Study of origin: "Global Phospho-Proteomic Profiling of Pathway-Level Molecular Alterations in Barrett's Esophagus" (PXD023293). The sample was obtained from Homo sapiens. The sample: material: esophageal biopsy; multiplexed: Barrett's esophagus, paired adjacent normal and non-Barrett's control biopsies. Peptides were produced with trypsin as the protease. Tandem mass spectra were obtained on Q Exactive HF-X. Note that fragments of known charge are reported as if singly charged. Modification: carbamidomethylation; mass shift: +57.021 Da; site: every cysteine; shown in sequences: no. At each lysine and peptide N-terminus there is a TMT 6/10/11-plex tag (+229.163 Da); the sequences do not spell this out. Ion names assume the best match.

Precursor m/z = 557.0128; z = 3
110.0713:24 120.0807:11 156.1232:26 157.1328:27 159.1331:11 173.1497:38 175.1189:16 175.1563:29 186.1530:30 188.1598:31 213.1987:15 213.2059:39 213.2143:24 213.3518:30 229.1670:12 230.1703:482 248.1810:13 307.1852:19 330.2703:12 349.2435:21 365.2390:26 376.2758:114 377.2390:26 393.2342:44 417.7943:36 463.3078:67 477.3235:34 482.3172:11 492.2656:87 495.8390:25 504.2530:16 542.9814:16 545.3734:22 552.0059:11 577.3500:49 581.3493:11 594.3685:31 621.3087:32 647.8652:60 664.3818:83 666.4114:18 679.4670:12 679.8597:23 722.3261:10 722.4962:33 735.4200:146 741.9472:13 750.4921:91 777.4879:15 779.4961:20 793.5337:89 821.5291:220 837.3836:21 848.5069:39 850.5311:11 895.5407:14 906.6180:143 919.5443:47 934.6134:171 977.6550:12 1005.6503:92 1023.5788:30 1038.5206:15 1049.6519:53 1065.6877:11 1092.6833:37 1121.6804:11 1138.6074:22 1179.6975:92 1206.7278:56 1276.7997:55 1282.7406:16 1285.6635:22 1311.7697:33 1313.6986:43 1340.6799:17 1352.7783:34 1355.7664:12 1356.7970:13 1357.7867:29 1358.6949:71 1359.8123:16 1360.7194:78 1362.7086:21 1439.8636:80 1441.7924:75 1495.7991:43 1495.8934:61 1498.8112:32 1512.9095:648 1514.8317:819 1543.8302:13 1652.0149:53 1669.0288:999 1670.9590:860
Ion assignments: 376.2758 is y1, 463.3078 is y2, 577.3500 is y3, 664.3818 is y4, 735.4200 is y5, 848.5069 is y6, 919.5443 is y7, 307.1852 is y7 3+, 1276.7997 is y8, 393.2342 is b1, 750.4921 is b2, 821.5291 is b3, 934.6134 is b4, 1005.6503 is b5, 1092.6833 is b6, 1206.7278 is b7, 365.2390 is a1, 722.4962 is a2, 793.5337 is a3, 906.6180 is a4, 977.6550 is a5, 1669.0288 is parent, 230.1703 is intact tag
Peptide call: YKAIASNSK
Chance of being right: 99%
Cleavages seen: 8 of 8; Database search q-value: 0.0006; Protein's organism: Homo sapiens; Observed mass: 1668.017 Da